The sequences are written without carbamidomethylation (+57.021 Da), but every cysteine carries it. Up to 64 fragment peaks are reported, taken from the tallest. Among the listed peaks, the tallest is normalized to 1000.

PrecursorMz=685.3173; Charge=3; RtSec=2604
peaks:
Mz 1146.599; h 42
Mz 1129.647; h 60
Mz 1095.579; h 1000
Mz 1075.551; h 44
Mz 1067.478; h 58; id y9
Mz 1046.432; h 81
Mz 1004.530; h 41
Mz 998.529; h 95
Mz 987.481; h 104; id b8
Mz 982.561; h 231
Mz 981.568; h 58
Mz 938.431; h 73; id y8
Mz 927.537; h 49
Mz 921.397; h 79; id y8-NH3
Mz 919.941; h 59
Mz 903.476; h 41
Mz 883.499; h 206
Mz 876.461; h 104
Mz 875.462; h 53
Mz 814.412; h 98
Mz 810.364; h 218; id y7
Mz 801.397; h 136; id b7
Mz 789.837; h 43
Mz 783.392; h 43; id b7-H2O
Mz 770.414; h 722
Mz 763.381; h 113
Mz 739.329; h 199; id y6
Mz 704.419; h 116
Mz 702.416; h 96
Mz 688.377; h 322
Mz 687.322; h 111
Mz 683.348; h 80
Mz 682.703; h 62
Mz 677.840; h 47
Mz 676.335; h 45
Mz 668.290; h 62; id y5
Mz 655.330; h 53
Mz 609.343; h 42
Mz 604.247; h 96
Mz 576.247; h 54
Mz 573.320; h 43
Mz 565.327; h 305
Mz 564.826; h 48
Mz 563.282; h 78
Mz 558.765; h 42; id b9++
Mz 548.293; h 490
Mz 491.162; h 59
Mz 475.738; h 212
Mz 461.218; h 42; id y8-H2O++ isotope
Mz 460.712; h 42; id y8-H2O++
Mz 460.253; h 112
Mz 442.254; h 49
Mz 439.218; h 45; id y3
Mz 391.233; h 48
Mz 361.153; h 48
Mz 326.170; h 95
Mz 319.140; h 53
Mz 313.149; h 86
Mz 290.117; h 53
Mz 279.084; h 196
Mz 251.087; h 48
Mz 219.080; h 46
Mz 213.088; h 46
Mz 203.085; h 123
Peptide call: TKEAEELWEQAADNYEK (prob. 90%)
Mods: none
Molecular formula: C89H132N22O34
Calculated monoisotopic mass: 2052.9276 Da
Precursor mass error: +1.2 ppm
Explained intensity: 15%
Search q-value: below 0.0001

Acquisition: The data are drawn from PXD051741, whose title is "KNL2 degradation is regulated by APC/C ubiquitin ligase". The sample was sourced from Arabidopsis thaliana. Sample conditions: extract: IgG bead affinity purification, in-gel tryptic digest. Protein cleavage by trypsin. Spectra from maXis.